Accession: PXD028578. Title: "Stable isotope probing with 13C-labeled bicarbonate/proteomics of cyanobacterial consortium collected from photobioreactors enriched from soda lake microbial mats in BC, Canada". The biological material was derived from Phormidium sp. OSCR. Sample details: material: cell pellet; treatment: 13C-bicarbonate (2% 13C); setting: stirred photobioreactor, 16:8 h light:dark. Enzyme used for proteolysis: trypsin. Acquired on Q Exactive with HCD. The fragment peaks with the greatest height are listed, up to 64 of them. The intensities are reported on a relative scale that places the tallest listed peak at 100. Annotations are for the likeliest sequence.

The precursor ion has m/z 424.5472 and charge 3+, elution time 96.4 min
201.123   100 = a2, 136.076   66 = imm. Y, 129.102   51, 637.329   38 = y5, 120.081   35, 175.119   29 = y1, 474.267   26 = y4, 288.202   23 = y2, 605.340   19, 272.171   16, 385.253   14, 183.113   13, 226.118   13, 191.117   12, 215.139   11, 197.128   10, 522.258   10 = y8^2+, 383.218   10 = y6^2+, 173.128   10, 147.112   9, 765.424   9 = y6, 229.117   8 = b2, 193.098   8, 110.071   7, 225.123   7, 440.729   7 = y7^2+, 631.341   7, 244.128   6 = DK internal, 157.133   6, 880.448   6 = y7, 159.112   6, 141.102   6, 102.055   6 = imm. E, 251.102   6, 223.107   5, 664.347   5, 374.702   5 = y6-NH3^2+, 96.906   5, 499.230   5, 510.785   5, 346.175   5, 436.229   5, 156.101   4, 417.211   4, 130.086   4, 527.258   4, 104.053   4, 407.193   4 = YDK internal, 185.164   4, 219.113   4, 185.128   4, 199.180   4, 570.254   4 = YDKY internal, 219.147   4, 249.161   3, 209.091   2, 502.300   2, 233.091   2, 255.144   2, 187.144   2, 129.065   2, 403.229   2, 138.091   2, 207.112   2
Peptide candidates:
- DLYDKYGELR | 0.99
Molecular formula: C57H86N14O19
Precursor mass error: +0.3 ppm
Cleavages seen: 7 of 9
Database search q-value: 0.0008
Observed mass: 1270.620 Da
Stretches of unproven order: D1-L2, G7-E8